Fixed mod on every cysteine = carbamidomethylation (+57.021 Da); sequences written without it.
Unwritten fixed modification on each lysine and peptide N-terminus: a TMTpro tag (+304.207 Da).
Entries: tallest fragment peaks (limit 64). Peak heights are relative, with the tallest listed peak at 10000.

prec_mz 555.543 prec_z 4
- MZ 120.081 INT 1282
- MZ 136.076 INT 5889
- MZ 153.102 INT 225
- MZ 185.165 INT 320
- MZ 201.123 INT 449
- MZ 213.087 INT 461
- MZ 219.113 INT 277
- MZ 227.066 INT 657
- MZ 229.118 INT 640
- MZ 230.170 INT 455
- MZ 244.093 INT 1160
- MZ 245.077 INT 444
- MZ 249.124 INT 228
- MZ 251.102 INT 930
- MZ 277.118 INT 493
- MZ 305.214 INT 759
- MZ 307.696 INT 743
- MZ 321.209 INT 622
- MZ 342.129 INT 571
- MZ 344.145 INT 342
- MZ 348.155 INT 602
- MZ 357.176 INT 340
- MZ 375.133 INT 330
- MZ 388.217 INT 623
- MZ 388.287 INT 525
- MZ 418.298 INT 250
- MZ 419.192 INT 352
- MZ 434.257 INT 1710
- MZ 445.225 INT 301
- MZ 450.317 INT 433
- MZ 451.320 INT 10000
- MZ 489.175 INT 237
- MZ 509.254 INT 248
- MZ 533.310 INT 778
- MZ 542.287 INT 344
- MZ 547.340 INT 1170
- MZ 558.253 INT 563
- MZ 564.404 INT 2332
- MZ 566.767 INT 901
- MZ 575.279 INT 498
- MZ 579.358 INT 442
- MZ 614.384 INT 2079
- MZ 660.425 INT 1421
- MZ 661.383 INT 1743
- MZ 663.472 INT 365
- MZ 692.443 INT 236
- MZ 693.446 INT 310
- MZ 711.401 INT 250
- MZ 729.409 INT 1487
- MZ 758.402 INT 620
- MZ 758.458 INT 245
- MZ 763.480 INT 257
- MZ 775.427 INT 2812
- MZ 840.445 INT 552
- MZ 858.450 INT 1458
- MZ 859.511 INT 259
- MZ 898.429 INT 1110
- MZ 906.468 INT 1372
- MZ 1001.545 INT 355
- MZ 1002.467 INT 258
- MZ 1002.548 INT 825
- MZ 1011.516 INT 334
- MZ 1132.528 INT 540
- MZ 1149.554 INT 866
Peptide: ELNNMQDLVEDYK
Match probability: 99%
Not ruled out: n/a
Elemental formula: C84[13C]14H157N19[15N]4O32S
Calculated mass: 2218.1437 Da
Intensity explained: 65%
Backbone bonds with an ion: 10 of 12
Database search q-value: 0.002
Species: Homo sapiens
Neutral mass: 2218.143 Da
Peptide ends: one end was not made by the enzyme
Fragment ions: 136.076 immonium Y | 201.123 int(DL-CO) | 227.066 int(ED-H2O) | 229.118 int(DL) | 244.093 int(QD) | 245.077 int(ED) | 305.214 tag ion | 307.696 y2++ | 344.145 int(VED) | 357.176 int(QDL) | 375.133 int(MQD) | 434.257 b1 | 451.320 y1 | 489.175 int(NMQD) | 547.340 b2 | 614.384 y2 | 661.383 b3 | 711.401 y3-H2O | 729.409 y3 | 758.402 b4-NH3 | 775.427 b4 | 840.445 y4-H2O | 858.450 y4 | 906.468 b5 | 1132.528 b7-NH3 | 1149.554 b7

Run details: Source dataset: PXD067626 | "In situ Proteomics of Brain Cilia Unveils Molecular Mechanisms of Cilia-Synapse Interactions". The sample was obtained from Mus musculus. Experimental condition: extract: streptavidin-enriched biotinylated proteins; fraction: fraction 4. Protein cleavage by trypsin. The spectra were recorded with HCD fragmentation.